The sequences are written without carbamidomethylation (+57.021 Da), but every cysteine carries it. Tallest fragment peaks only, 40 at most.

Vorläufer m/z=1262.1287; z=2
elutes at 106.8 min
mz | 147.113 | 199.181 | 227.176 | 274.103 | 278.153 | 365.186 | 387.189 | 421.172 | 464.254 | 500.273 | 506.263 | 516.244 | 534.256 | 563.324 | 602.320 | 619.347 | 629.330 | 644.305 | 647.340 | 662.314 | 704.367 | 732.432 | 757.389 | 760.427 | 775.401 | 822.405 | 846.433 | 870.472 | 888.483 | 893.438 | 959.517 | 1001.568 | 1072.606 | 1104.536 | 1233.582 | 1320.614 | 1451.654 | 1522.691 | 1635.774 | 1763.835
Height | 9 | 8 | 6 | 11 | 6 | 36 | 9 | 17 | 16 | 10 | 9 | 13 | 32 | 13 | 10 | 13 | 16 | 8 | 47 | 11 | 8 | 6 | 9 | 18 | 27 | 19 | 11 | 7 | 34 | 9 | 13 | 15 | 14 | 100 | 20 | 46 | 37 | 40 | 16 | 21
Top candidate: LISGEFIGALAMSEPNAGSDVVSMK
Reliability: 0.99
Modified residues: none
Formula: C109H179N27O37S2
Precursor error: +1.3 ppm
Bonds covered: 17 of 24
Protein: Isovaleryl-CoA dehydrogenase, mitochondrial (Ivd, Q9JHI5)
Organism: Mus musculus
Neutral mass: 2522.243 Da
Residues the ladder does not order: S3-E5, G8-A9, P15-N16, G18-D20
Assigned peaks: 147.113 is y1; 199.181 is a2; 227.176 is b2; 274.103 is internal-SGE; 278.153 is y2; 365.186 is y3; 387.189 is internal-ISGE; 421.172 is internal-SGEF; 464.254 is y4; 500.273 is b5; 563.324 is y5; 619.347 is a6; 629.330 is b6-H2O; 647.340 is b6; 732.432 is a7; 760.427 is b7; 822.405 is y8; 870.472 is b9-H2O; 888.483 is b9; 893.438 is y9; 1001.568 is b10; 1072.606 is b11; 1104.536 is y11; 1233.582 is y12; 1320.614 is y13; 1451.654 is y14; 1522.691 is y15; 1635.774 is y16; 1763.835 is y18

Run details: The sample was obtained from Mus musculus. The sample: genotype: wild type; health: healthy. The protein sample was treated with trypsin for digestion. The measurements used Q Exactive HF-X as the mass spectrometer and HCD for fragmentation.